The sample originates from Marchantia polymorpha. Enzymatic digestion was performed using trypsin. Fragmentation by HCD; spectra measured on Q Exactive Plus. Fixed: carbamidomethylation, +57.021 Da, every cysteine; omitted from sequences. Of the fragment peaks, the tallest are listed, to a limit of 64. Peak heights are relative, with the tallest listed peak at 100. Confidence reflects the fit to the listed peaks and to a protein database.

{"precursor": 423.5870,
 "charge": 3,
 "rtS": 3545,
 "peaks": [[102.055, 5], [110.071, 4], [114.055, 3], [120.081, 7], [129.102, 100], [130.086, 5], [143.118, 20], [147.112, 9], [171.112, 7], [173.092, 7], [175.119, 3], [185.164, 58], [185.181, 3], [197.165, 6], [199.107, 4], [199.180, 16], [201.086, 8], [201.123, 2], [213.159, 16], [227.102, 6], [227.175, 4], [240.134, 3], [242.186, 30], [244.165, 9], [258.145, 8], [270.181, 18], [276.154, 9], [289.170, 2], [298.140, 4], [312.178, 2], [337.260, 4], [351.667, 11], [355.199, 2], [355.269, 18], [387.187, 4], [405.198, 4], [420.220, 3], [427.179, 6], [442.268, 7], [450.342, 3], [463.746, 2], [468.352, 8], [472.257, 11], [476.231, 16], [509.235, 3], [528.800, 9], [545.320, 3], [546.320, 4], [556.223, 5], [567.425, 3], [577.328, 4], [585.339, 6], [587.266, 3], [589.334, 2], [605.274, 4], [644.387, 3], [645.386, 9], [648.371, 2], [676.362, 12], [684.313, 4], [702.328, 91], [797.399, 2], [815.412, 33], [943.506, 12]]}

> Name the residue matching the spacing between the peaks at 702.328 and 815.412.
Between the peaks lies a gap of 113.084, matching leucine or isoleucine (L/I), for which the residue mass is 113.084.

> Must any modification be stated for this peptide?
No modifications to list.

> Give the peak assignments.
129.10: y1-H2O | 702.33: y6 | 185.16: a2 | 815.41: y7 | 242.19: internal-IK | 355.27: internal-LIK | 213.16: b2 | 199.18: internal-LI-CO | 476.23: y4 | 943.51: y8 | 351.67: y6(2+) | 472.26: y8(2+) | 528.80: y9(2+) | 276.15: y2 | 147.11: y1 | 468.35: internal-LIKI | 258.15: y2-H2O | 201.09: internal-EA | 173.09: internal-EA-CO | 427.18: internal-PEAE | 227.10: internal-PE | 585.34: y10(2+) | 102.06: imm E | 130.09: y1-NH3 | 556.22: internal-PEAEE | 605.27: y5 | 199.11: internal-PE-CO | 227.18: internal-LI | 387.19: y3-H2O | 684.31: y6-H2O | 298.14: internal-PEA | 405.20: y3 | 567.43: b5 | 587.27: y5-H2O | 797.40: y7-H2O | 463.75: y8-NH3(2+)

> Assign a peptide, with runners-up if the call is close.
VLIKIPEAEEK - secure

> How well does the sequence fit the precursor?
The calculated m/z equals 423.5869; accordingly, the error equals +0.3 ppm.

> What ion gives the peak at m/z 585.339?
m/z 585.339, ion y10(2+), the last 10 residues (LIKIPEAEEK), charge 2+.

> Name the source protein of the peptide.
20 kDa chaperonin, chloroplastic (AXG93_1040s1240, A0A176VF36), residues 167 to 177.